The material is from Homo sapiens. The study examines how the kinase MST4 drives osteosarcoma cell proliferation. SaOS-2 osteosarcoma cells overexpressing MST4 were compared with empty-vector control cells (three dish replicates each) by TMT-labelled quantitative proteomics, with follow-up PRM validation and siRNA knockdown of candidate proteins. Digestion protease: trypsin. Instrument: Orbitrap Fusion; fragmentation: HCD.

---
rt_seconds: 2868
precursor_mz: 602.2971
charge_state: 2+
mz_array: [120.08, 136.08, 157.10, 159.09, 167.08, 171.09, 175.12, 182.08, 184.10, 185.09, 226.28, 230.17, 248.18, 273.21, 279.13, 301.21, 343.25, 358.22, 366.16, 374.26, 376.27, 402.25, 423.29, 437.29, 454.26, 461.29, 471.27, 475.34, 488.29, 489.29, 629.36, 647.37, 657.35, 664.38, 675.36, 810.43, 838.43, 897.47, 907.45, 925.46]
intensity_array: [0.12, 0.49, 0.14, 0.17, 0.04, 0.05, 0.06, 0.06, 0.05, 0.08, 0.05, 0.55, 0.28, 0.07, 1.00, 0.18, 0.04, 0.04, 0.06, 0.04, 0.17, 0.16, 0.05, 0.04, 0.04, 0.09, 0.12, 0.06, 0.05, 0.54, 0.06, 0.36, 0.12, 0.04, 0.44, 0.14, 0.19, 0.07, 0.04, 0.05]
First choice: [TMT6plex]-ATSWYSPY (prob. 99%)
Modifications: a TMT 6/10/11-plex tag on the N-terminus | Chemical formula: C55[13C]4H79N10[15N]O16 | Calculated monoisotopic mass: 1202.5811 Da | Share of listed intensity explained: 79% | Cleavages seen: 7 of 7 | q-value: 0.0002 | Order not shown by the fragments: none
Interpreted peaks: 279.13 -> y2 | 230.17 -> whole tag | 489.29 -> b3 | 136.08 -> immonium Y | 675.36 -> b4 | 647.37 -> a4 | 838.43 -> b5 | 301.21 -> b1 | 159.09 -> immonium W | 402.25 -> b2 | 810.43 -> a5 | 157.10 -> internal SP-28 | 657.35 -> b4-18 | 461.29 -> a3 | 185.09 -> internal SP | 897.47 -> a6 | 273.21 -> a1 | 366.16 -> y3 | 182.08 -> y1 | 925.46 -> b6 | 167.08 -> internal SP-18 | 374.26 -> a2 | 907.45 -> b6-18